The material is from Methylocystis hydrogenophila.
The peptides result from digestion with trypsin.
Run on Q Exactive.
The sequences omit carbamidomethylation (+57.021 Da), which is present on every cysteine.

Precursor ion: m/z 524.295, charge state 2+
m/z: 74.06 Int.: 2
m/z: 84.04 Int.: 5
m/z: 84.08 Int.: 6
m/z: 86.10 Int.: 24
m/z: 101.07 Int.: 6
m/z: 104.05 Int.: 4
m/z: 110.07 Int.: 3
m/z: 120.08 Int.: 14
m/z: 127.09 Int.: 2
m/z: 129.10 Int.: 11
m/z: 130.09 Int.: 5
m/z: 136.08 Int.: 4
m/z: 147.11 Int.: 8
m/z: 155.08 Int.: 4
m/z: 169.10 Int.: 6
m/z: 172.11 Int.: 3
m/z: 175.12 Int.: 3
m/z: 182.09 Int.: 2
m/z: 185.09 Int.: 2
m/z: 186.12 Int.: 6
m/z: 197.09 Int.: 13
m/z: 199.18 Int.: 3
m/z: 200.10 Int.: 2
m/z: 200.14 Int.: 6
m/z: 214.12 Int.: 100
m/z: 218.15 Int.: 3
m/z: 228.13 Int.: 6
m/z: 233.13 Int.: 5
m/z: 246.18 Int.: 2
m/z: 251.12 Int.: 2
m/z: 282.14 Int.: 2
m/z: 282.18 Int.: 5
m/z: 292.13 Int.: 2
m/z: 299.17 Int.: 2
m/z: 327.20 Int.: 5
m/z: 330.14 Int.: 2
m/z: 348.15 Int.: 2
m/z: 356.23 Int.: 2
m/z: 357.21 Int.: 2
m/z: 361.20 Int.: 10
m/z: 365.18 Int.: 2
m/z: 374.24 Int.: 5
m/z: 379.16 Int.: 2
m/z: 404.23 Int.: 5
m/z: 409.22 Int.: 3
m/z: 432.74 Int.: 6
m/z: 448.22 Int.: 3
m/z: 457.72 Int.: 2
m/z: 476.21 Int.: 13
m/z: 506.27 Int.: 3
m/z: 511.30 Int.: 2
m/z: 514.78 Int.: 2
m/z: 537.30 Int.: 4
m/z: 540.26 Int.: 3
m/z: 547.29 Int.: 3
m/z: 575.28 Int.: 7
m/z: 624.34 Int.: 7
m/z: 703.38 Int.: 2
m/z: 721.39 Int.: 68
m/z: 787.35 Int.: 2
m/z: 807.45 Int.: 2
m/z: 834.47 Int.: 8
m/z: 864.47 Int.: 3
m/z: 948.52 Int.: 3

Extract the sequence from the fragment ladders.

Precursor (2+) at m/z 524.295: neutral mass 1046.575 Da.

Reading the y ions from the C-terminus, with water plus a proton (19.018) as the start:
y1 147.11: +128.09 = K
y2 246.18: +99.07 = V
y3 374.24: +128.06 = Q
y4 537.30: +163.06 = Y
y5 624.34: +87.04 = S
y6 721.39: +97.05 = P
y7 834.47: +113.08 = L/I
y8 948.52: +114.05 = N
Final y -> MH+: 99.06 = V

Starting from a proton (1.007), the b series reads from the N-terminus:
b2 214.12: +213.11 = possibly G + R, or N + V (order not shown)
b3 327.20: +113.08 = L/I

Answer: the peptide is VNIPSYQVK, with calculated mass 1046.576 Da. Telling L from I takes more than these masses.

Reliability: 0.99
Ion assignments: Q-NH3 immonium at 84.04; K-NH3 immonium at 84.08; L/I immonium at 86.10; Q immonium at 101.07; y1-H2O at 129.10; y1-NH3 at 130.09; Y immonium at 136.08; y1 at 147.11; internal-PS at 185.09; a2 at 186.12; b2-NH3 at 197.09; internal-NI-CO at 200.14; b2 at 214.12; internal-NI at 228.13; y2 at 246.18; internal-YQ at 292.13; b3 at 327.20; internal-PSY-H2O at 330.14; internal-PSY at 348.15; y3-NH3 at 357.21; y6++ at 361.20; y3 at 374.24; internal-SYQ at 379.16; internal-PSYQ at 476.21; y4 at 537.30; internal-PSYQV at 575.28; y5 at 624.34; y6-H2O at 703.38; y6 at 721.39; y7 at 834.47; y8 at 948.52